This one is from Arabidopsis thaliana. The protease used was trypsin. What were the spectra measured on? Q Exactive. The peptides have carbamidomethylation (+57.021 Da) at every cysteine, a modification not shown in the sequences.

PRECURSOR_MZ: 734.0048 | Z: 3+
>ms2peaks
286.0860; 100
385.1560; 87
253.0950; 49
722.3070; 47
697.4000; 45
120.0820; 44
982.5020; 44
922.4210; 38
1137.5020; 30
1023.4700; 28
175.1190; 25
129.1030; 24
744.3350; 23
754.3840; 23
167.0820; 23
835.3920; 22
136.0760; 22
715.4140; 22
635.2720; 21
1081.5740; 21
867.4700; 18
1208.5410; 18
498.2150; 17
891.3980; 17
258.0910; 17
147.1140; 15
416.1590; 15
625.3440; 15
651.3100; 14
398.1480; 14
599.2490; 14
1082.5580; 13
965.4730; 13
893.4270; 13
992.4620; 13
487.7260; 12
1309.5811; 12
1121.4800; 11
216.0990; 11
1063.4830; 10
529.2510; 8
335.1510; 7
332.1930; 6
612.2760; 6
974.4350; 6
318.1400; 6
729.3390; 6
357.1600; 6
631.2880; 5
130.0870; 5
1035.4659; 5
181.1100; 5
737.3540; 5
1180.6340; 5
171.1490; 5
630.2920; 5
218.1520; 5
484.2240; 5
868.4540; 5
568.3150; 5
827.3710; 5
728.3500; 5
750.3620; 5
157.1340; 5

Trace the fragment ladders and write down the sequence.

Neutral precursor mass: 2198.993 Da, from m/z 734.0048 at charge 3+.

Series: y; read from: C-terminus; start: water plus a proton (19.018):
y1 175.1190: +156.1012 = R
y2 335.1510: +160.0320 = C(+57.02)
y3 498.2150: +163.0640 = Y
y4 635.2720: +137.0570 = H
y5 722.3070: +87.0350 = S
y6 835.3920: +113.0850 = L/I
y7 922.4210: +87.0290 = S
y8 1023.4700: +101.0490 = T
y9 1137.5020: +114.0320 = N
y10 1208.5410: +71.0390 = A
y11 1309.5811: +101.0401 = T
What is left from the last y ion to MH+: 890.42 = an unassigned stretch

Series: b; read from: N-terminus; start: a proton (1.007):
b2 253.0950: +252.0877 = tentatively D + H, order unknown
b3 416.1590: +163.0640 = Y
b4 529.2510: +113.0920 = L/I
b5 630.2920: +101.0410 = T
b? 744.3350: +114.0430 = perhaps N, or G + G
b? 891.3980: +147.0630 = F
b? 992.4620: +101.0640 = T
b? 1063.4830: +71.0210 = A

Together the steps give {252.0877}YLT{114.0430}FTANTSLSHYCR, with each open stretch written as its mass. Leu and Ile weigh the same, so both are written L.

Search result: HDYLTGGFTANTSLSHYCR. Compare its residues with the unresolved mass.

- HD: calculated 252.086, observed 252.0877
- GG: calculated 114.043, observed 114.0430
Total: 2198.980 Da calculated, 2198.993 Da from the precursor.

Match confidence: confident, 99%
Interpreted peaks: {"F immonium": 120.0820, "Y immonium": 136.0760, "y1": 175.1190, "internal NT": 216.0990, "b2": 253.0950, "y4^2": 318.1400, "y2": 335.1510, "b3-H2O": 398.1480, "b3": 416.1590, "b9-H2O^2": 487.7260, "y3": 498.2150, "b4": 529.2510, "b5-H2O": 612.2760, "b5": 630.2920, "b12-NH3^2": 631.2880, "y4": 635.2720, "y5": 722.3070, "b7": 744.3350, "y15-H2O^2": 827.3710, "y6": 835.3920, "b8": 891.3980, "y7": 922.4210, "b9-H2O": 974.4350, "b9": 992.4620, "y8": 1023.4700, "b10": 1063.4830, "y9": 1137.5020, "y10": 1208.5410, "y11": 1309.5811}